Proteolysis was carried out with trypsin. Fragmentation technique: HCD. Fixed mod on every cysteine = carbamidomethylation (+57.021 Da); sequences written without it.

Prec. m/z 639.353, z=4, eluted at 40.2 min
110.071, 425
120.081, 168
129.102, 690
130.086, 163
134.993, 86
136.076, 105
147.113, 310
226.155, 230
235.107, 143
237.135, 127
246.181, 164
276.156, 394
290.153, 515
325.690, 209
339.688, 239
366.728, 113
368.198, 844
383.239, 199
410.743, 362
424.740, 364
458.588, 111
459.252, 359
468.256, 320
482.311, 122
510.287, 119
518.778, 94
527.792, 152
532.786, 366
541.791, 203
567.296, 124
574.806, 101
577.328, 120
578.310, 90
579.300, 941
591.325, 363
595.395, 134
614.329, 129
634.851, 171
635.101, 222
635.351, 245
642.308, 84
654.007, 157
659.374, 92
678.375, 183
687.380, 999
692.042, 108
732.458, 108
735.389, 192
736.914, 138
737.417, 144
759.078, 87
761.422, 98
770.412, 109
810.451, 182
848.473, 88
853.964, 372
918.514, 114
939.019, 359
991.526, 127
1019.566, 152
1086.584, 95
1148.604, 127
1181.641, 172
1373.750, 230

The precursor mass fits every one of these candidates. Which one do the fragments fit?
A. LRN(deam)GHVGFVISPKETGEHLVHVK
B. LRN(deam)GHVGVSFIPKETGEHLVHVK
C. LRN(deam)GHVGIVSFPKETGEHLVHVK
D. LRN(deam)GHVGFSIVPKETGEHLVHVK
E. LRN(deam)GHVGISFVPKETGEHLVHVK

E

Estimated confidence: high
Peak annotations: 147.11 [y1], 246.18 [y2], 383.24 [y3], 482.31 [y4], 595.40 [y5], 732.46 [y6], 366.73 [y6^2+], 918.51 [y8], 1019.57 [y9], 510.29 [y9^2+], 1148.60 [y10], 574.81 [y10^2+], 1373.75 [y12], 687.38 [y12^2+], 458.59 [y12^3+], 736.91 [y13^2+], 810.45 [y14^2+], 853.96 [y15^2+], 939.02 [y17^2+], 659.37 [y18^3+], 579.30 [b5], 290.15 [b5^2+], 678.38 [b6], 339.69 [b6^2+], 735.39 [b7], 368.20 [b7^2+], 848.47 [b8], 424.74 [b8^2+], 468.26 [b9^2+], 541.79 [b10^2+], 1181.64 [b11], 591.33 [b11^2+], 654.01 [b18^3+], 1086.58 [b20^2+], 770.41 [b21^3+], 129.10 [y1-H2O], 130.09 [y1-NH3], 459.25 [b9-H2O^2+], 532.79 [b10-H2O^2+], 634.85 [precursor-H2O^4+], 635.10 [precursor-NH3^4+], 226.16 [internal PK], 235.11 [internal SF], 237.14 [internal HV], 642.31 [internal PKETGE], 110.07 [Imm-H], 120.08 [Imm-F], 635.35 [precursor-NH3^4+ M+1], 737.42 [y13^2+ M+1]